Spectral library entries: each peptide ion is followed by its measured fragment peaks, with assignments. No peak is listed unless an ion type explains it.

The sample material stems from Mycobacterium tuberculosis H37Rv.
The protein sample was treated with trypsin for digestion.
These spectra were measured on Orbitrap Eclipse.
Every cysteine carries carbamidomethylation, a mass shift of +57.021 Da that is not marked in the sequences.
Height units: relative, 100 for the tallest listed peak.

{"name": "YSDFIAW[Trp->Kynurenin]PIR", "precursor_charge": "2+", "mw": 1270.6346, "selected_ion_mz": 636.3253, "mass": [120.0808, 136.0755, 157.1339, 175.1192, 185.1290, 223.1073, 251.1019, 348.1186, 366.1297, 368.2305, 385.2586, 558.3013, 575.3289, 646.3665, 759.4525, 906.5176, 1021.5450, 1108.5809], "intensity": [67, 100, 14, 57, 14, 32, 13, 21, 29, 11, 25, 30, 25, 94, 53, 41, 63, 30], "ann": ["immonium F", "immonium Y", "IA-28 internal", "y1", "IA internal", "a2", "b2", "b3-18", "b3", "y3-17", "y3", "y4-17", "y4", "y5", "y6", "y7", "y8", "y9"]}
Match confidence: high

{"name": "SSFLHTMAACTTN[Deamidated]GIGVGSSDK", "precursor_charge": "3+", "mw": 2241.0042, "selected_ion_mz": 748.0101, "mass": [110.0715, 120.0810, 129.1021, 133.0430, 147.1127, 304.1306, 436.2004, 493.2263, 572.2750, 592.2924, 649.3152, 673.3335, 762.3994, 819.4233, 875.4036, 917.4327, 934.4473, 946.4491, 1017.4966, 1035.4982, 1106.4697, 1136.5432], "intensity": [14, 21, 19, 23, 12, 12, 13, 59, 17, 15, 95, 15, 23, 45, 46, 16, 100, 58, 20, 51, 17, 24], "ann": ["immonium H", "immonium F", "y1-18", "immonium C(cam)", "y1", "b3-18", "y4", "y5", "b5", "y6", "y7", "b6", "y8", "y9", "b8", "y10-17", "y10", "b9", "y11-18", "y11", "b10", "y12"]}
Match confidence: very high

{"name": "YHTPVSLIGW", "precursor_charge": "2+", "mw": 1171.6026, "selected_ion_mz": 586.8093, "mass": [110.0712, 136.0758, 159.0917, 173.1284, 197.1285, 201.1233, 205.0972, 239.1145, 244.1085, 262.1190, 284.1595, 301.1302, 375.2038, 384.1676, 397.2450, 402.1783, 510.3293, 580.2904, 598.2998, 667.3228, 685.3347, 770.4191, 780.4061, 798.4175, 883.5098, 893.4889, 911.4999, 950.5059, 968.5250], "intensity": [4, 5, 18, 5, 3, 7, 53, 5, 18, 100, 4, 22, 6, 4, 7, 38, 5, 5, 4, 16, 8, 9, 44, 29, 4, 20, 19, 9, 15], "ann": ["immonium H", "immonium Y", "immonium W", "SL-28 internal", "PV internal", "SL internal", "y1", "HT internal", "y2-18", "y2", "PVS internal", "b2", "y3", "b3-18", "PVSL internal", "b3", "PVSLI internal", "b5-18", "b5", "b6-18", "b6", "a7", "b7-18", "b7", "a8", "b8-18", "b8", "b9-18", "b9"]}
Match confidence: very high

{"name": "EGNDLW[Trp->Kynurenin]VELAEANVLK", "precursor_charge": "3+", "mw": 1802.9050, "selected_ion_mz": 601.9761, "mass": [129.1018, 130.0858, 147.1124, 173.0919, 201.0869, 201.1227, 229.1180, 260.1969, 283.1038, 285.1552, 304.1674, 315.1318, 359.2664, 398.1310, 414.1996, 416.1412, 419.1934, 429.2593, 473.3085, 501.2308, 511.2164, 529.2286, 544.3463, 655.3792, 673.3876, 719.2985, 744.4266, 800.3578, 801.3472, 818.3625, 857.5096, 947.4126, 968.5416, 986.5507, 1085.6183], "intensity": [10, 8, 10, 6, 7, 11, 15, 15, 18, 7, 5, 8, 8, 57, 6, 17, 11, 5, 15, 9, 21, 16, 41, 6, 54, 14, 100, 9, 6, 8, 49, 9, 8, 34, 15], "ann": ["y1-18", "y1-17", "y1", "AE-28 internal", "AE internal", "DL-28 internal", "DL internal", "y2", "b3-18", "ANV internal", "LW[Trp->Kynurenin] internal", "EAN internal", "y3", "b4-18", "EANV internal", "b4", "DLW[Trp->Kynurenin] internal", "y8^2", "y4", "a5", "b5-18", "b5", "y5", "y6-18", "y6", "b6", "y7", "b7-18", "b7-17", "b7", "y8", "b8", "y9-18", "y9", "y10"]}
Match confidence: high